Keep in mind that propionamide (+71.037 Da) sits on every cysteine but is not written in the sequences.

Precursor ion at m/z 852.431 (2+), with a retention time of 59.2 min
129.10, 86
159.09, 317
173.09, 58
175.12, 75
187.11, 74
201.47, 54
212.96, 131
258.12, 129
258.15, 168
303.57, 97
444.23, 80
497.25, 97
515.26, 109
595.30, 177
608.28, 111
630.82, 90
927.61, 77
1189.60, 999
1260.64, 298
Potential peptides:
1) SVAWAPSGNLLATCSR (90%)
Modifications: only the fixed ones
Calculated mass: 1702.8461 Da
Intensity explained: 82%
Cleavages seen: 6 of 15
Source protein: Probable cytosolic iron-sulfur protein assembly protein CIAO1 (CIAO1, Q32PJ6)
Precursor neutral mass: 1702.847 Da
Labelled peaks: 1189.60 y11, 159.09 immonium W, 1260.64 y12, 595.30 y11^2+, 258.15 b3, 608.28 y5, 515.26 b5, 497.25 b5-H2O, 630.82 y12^2+, 444.23 b4, 175.12 y1, 187.11 b2, 173.09 int AT

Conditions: Organism(s): Bos taurus. Sample details: strain: German Holstein; material: kidney cortex and medulla; medium: total mixed ration, 15% crude protein. Proteins were proteolysed with trypsin. The experiment used Q Exactive HF as its mass spectrometer.